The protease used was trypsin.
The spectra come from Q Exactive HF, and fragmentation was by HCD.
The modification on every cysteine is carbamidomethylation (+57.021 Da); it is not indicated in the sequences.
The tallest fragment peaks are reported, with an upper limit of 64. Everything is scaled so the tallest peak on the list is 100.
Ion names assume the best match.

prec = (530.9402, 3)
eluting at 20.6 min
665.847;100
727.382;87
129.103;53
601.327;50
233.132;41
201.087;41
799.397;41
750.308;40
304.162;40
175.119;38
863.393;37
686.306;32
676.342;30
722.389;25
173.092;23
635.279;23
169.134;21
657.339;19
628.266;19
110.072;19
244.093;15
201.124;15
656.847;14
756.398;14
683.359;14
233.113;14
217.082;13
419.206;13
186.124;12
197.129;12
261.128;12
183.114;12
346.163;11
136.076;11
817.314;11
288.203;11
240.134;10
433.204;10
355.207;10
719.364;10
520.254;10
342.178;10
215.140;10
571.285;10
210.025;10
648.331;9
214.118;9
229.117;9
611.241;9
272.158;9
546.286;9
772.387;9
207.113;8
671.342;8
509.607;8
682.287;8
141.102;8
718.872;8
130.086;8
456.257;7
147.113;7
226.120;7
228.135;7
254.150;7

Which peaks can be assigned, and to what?
y10²⁺ (665.85), y9²⁺ (601.33), a2 (233.13), y2 (304.16), y1 (175.12), y11²⁺ (722.39), y10-NH3²⁺ (657.34), imm. H (110.07), y10-H2O²⁺ (656.85), b2-CH4SO (197.13), b2 (261.13), imm. Y (136.08), y3 (433.20), internal EAYR (520.25), y5²⁺ (342.18), y4 (546.29), p-CH4SO³⁺ (509.61)

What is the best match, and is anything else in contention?
M[Oxidation]LEAYRKHIEER
Match confidence: 99%

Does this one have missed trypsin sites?
2 left uncut: after R6 and K7.

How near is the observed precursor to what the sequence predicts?
Calculated m/z: 530.9401; error: +0.2 ppm.